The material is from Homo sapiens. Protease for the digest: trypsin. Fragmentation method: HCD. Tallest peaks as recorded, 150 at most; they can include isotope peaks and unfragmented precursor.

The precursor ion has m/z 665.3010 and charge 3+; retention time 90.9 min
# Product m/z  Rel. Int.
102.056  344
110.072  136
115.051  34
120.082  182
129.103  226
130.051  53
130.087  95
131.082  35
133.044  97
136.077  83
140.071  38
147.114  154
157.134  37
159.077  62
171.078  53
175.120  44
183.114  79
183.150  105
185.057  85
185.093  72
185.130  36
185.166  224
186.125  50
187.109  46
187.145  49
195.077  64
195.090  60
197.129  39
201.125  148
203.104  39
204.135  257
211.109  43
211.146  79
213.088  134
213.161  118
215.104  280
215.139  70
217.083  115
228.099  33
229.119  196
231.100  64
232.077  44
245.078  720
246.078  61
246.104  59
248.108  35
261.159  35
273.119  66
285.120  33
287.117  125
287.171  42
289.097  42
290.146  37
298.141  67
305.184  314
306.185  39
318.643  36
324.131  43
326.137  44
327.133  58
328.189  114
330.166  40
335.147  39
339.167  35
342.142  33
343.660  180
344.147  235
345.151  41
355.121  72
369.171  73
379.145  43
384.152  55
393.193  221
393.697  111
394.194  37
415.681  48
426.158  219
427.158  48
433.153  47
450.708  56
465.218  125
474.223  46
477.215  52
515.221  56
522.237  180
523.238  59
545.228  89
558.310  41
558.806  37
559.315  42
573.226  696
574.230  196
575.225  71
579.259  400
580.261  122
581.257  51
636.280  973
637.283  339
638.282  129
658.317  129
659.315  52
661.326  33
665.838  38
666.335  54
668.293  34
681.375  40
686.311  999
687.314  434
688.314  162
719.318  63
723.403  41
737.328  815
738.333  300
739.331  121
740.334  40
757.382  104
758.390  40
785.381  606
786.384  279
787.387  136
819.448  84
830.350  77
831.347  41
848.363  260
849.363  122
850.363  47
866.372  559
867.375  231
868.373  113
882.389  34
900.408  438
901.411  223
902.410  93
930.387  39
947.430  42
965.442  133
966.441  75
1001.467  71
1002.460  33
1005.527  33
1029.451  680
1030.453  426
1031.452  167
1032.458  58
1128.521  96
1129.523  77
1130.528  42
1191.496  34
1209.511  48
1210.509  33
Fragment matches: 147.114 y1 +K, 204.135 y2 +G, 305.184 y3 +T, 465.218 y4 +C(+57.02), 522.237 y5 +G, 579.259 y6 +G, 636.280 y7 +G, 318.643 y7²⁺, 737.328 y8 +T, 369.171 y8²⁺, 866.372 y9 +Q(+0.98), 965.442 y10 +V, 1209.511 y12 +DE, 195.090 b2 +HG, 355.121 b3 +C(+57.02), 426.158 b4 +A, 573.226 b5 +F, 287.117 b5²⁺, 686.311 b6 +L, 343.660 b6²⁺, 785.381 b7 +V, 393.193 b7²⁺, 900.408 b8 +D, 450.708 b8²⁺, 1029.451 b9 +E, 1128.521 b10 +V, 129.103 y1-H2O, 130.087 y1-NH3, 186.125 y2-H2O, 187.109 y2-NH3, 287.171 y3-H2O, 719.318 y8-H2O, 848.363 y9-H2O, 947.430 y10-H2O, 474.223 y10-H2O²⁺, 1191.496 y12-H2O, 882.389 b8-H2O, 545.228 a5, 658.317 a6, 757.382 a7, 115.051 int GG, 131.082 int TG-CO, 159.077 int TG, 185.166 int LV-CO, 201.125 int EV-CO, 203.104 int Q(+0.98)T-CO, 211.109 int EV-H2O, 213.088 int Q(+0.98)T-H2O, 213.161 int LV, 215.104 int VD, 217.083 int DE-CO, 229.119 int EV, 231.100 int Q(+0.98)T, 232.077 int C(+57.02)A, 245.078 int DE, 261.159 int FL, 273.119 int TGGG, 289.097 int GC(+57.02)A, 326.137 int VDE-H2O, 328.189 int LVD, 330.166 int VQ(+0.98)T, 344.147 int VDE, 379.145 int C(+57.02)AF, 102.056 immonium E, 110.072 immonium H, 120.082 immonium F, 133.044 immonium C(cam), 306.185 y3+i, 345.151 int VDE+i, 393.697 b7²⁺+i, 427.158 b4+i, 523.238 y5+i, 574.230 b5+i, 580.261 y6+i, 637.283 y7+i, 638.282 y7+2i, 659.315 a6+i, 687.314 b6+i, 688.314 b6+2i, 738.333 y8+i, 739.331 y8+2i, 740.334 y8+3i, 758.390 a7+i, 786.384 b7+i, 787.387 b7+2i, 849.363 y9-H2O+i, 850.363 y9-H2O+2i, 867.375 y9+i, 868.373 y9+2i, 901.411 b8+i, 902.410 b8+2i, 966.441 y10+i, 1030.453 b9+i, 1031.452 b9+2i, 1032.458 b9+3i, 1129.523 b10+i, 1130.528 b10+2i, 1210.509 y12+i
Possible sequences:
- HGC(+57.02)AFLVDEVQ(+0.98)TGGGC(+57.02)TGK, probability 0.99
Mods: carbamidomethylation on C3, deamidation on Q11 and carbamidomethylation on C16
Molecular formula: C82H128N24O30S2
Theoretical neutral mass: 1992.8670 Da
Explained intensity: 87%
Bond coverage: 17 of 18
From protein: 4-aminobutyrate aminotransferase, mitochondrial (ABAT, P80404)
Position in protein: 319-337
Organism: Homo sapiens
Order taken from the database: H1-G2